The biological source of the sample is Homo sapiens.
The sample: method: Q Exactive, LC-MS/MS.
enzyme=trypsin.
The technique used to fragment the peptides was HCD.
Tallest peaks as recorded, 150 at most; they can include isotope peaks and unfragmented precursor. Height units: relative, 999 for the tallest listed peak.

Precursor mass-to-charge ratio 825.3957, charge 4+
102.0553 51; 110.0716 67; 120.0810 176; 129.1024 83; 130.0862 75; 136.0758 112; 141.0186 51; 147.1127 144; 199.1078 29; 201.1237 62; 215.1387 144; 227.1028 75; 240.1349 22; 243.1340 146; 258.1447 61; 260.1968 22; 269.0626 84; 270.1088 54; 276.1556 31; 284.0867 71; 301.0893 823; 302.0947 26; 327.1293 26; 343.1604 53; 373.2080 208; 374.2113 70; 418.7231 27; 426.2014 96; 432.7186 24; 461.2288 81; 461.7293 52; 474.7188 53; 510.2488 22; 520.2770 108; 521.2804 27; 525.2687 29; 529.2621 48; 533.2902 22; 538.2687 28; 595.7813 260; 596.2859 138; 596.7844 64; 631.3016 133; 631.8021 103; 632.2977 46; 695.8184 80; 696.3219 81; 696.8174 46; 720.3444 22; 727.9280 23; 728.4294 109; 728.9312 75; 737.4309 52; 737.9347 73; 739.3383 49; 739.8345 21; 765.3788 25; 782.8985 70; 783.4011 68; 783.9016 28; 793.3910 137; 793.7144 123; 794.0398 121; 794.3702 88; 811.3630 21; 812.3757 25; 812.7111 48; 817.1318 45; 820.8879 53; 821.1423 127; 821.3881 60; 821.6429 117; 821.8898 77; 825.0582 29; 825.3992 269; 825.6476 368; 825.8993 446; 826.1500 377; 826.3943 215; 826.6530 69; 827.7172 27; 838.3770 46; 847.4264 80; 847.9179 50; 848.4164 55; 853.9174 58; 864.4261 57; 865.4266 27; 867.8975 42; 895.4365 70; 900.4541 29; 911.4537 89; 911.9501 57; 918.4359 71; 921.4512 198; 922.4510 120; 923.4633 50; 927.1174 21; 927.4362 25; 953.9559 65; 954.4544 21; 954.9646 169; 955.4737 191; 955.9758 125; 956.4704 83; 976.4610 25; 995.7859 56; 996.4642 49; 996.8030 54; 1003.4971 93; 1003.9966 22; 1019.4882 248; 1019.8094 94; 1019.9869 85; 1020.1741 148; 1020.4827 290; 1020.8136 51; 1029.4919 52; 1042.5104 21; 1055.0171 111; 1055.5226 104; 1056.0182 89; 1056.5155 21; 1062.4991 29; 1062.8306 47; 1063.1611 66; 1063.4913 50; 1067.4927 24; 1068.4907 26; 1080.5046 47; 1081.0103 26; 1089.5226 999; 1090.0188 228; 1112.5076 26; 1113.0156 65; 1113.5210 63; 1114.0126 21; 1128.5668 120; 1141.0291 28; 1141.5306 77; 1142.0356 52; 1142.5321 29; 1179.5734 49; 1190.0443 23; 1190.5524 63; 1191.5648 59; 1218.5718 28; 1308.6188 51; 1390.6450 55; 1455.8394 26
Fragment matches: 147.1127 = y1 +K; 276.1556 = y2 +E; 373.2080 = y3 +P; 520.2770 = y4 +F; 720.3444 = y6 +AE; 782.8985 = y13++; 847.4264 = y14++ +E; 911.4537 = y15++ +Q; 954.9646 = y16++ +S; 1019.4882 = y17++ +E; 1055.0171 = y18++ +A; 1112.5076 = y19++ +D; 1141.0291 = y20++ +G; 812.3757 = y22+++ +GP; 995.7859 = y27+++; 1062.4991 = y29+++ +EA; 243.1340 = b2 +LE; 793.3910 = b7; 864.4261 = b8 +A; 432.7186 = b8++; 921.4512 = b9 +G; 461.2288 = b9++; 538.2687 = b11++ +PG; 1190.5524 = b12 +D; 595.7813 = b12++; 631.3016 = b13++ +A; 1390.6450 = b14 +E; 695.8184 = b14++; 739.3383 = b15++ +S; 867.8975 = b17++ +QE; 927.1174 = b26+++; 129.1024 = y1-H2O; 130.0862 = y1-NH3; 258.1447 = y2-H2O; 529.2621 = b11-H2O++; 215.1387 = a2; 820.8879 = prec-H2O++++; 821.1423 = prec-NH3++++; 825.3992 = prec++++; 199.1078 = internal PE-CO; 227.1028 = internal PE; 270.1088 = internal PGD; 327.1293 = internal GPGD; 102.0553 = imm E; 110.0716 = imm H; 120.0810 = imm F; 374.2113 = y3 isotope; 461.7293 = b9++ isotope; 521.2804 = y4 isotope; 596.2859 = b12++ isotope; 596.7844 = b12++ 2nd isotope; 631.8021 = b13++ isotope; 696.3219 = b14++ isotope; 696.8174 = b14++ 2nd isotope; 739.8345 = b15++ isotope; 783.4011 = y13++ isotope; 783.9016 = y13++ 2nd isotope; 812.7111 = y22+++ isotope; 821.3881 = prec-NH3++++ isotope; 821.6429 = prec-NH3++++ 2nd isotope; 821.8898 = prec-NH3++++ 3rd isotope; 825.6476 = prec++++ isotope; 825.8993 = prec++++ 2nd isotope; 826.1500 = prec++++ 3rd isotope; 865.4266 = b8 isotope; 911.9501 = y15++ isotope; 922.4510 = b9 isotope; 955.4737 = y16++ isotope; 955.9758 = y16++ 2nd isotope; 956.4704 = y16++ 3rd isotope; 1019.9869 = y17++ isotope; 1055.5226 = y18++ isotope; 1056.0182 = y18++ 2nd isotope; 1056.5155 = y18++ 3rd isotope; 1062.8306 = y29+++ isotope; 1063.1611 = y29+++ 2nd isotope; 1063.4913 = y29+++ 3rd isotope; 1113.0156 = y19++ isotope; 1113.5210 = y19++ 2nd isotope; 1191.5648 = b12 isotope
Match: LEAHRGEAGPGDAESQEAEFERLVAEFPEK (99%)
Bonds covered: 19 of 29
Organism: Homo sapiens
Measured neutral mass: 3297.554 Da
Order taken from the database: H4-E7, A18-V24, A25-E26